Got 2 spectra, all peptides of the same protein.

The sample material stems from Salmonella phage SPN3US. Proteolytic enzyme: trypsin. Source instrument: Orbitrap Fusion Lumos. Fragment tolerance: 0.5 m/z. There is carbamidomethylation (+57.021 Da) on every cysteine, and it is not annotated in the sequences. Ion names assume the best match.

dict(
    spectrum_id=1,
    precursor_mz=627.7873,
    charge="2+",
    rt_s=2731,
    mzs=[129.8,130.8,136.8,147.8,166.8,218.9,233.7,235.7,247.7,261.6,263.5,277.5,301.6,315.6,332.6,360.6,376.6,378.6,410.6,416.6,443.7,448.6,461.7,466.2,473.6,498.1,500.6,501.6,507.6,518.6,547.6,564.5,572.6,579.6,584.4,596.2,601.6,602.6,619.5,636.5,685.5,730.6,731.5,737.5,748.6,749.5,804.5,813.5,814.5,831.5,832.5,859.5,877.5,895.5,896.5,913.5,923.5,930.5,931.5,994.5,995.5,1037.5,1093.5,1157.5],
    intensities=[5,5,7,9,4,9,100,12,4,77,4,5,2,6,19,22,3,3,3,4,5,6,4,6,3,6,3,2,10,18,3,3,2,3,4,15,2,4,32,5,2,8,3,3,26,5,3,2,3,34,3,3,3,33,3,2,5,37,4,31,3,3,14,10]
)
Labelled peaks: y5 = 518.6, y6 +T = 619.5, y7 +E = 748.6, y8 +M[Oxidation] = 895.5, y9 +V = 994.5, y10 +Y = 1157.5, y10(2+) = 579.6, b2 +PY = 261.6, b3 +V = 360.6, b4 +M[Oxidation] = 507.6, b5 +E = 636.5, b6 +T = 737.5, b8 +GE = 923.5, b9 +N = 1037.5, y5-H2O = 500.6, y6-H2O = 601.6, y7-H2O = 730.6, y8-H2O = 877.5, y3 or a3 = 332.6, y7 M+1 = 749.5, y8 M+1 = 896.5, y9 M+1 = 995.5
Best hit: PYVM[Oxidation]ETGENAK
ID confidence: very high

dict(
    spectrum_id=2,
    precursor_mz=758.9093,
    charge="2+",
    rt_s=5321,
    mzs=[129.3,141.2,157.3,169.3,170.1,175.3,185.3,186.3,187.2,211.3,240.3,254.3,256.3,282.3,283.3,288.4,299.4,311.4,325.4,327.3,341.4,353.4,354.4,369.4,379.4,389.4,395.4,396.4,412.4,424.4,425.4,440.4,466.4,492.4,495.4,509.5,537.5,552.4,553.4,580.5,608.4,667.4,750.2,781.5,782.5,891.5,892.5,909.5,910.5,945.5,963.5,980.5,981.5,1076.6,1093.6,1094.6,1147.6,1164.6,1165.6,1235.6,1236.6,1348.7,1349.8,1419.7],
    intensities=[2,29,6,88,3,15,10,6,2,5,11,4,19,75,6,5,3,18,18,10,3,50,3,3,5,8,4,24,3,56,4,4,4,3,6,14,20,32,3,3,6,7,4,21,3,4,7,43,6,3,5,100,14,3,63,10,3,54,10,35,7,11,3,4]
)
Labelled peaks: y1 +R = 175.3, y2 +I = 288.4, y3 +T = 389.4, y4 +Y = 552.4, y5 +D = 667.4, y6 +N = 781.5, y7 +Q = 909.5, y8 +A = 980.5, y9 +L = 1093.6, y10 +A = 1164.6, y11 +A = 1235.6, y12 +L = 1348.7, y13 +A = 1419.7, b2 +PA = 169.3, b3 +L = 282.3, b4 +A = 353.4, b5 +A = 424.4, b6 +L = 537.5, b7 +A = 608.4, y1-H2O = 157.3, y7-H2O = 891.5, y7-NH3 = 892.5, y8-NH3 = 963.5, y9-NH3 = 1076.6, y10-NH3 = 1147.6, a2 = 141.2, a3 = 254.3, a4 = 325.4, a5 = 396.4, a6 = 509.5, a7 = 580.5, parent-H2O(2+) = 750.2, b4 M+1 = 354.4, b5 M+1 = 425.4, y4 M+1 = 553.4, y6 M+1 = 782.5, y7 M+1 = 910.5, y8 M+1 = 981.5, y9 M+1 = 1094.6, y10 M+1 = 1165.6, y11 M+1 = 1236.6, y12 M+1 = 1349.8
Best hit: PALAALAQNDYTIR
ID confidence: very high

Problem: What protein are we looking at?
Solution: Putative major capsid protein (SPN3US_0075, G5DEG8).

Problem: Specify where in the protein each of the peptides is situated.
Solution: PYVMETGENAK (224-234), PALAALAQNDYTIR (362-375).

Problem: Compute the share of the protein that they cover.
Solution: In residues: 25 of 766, or 3%.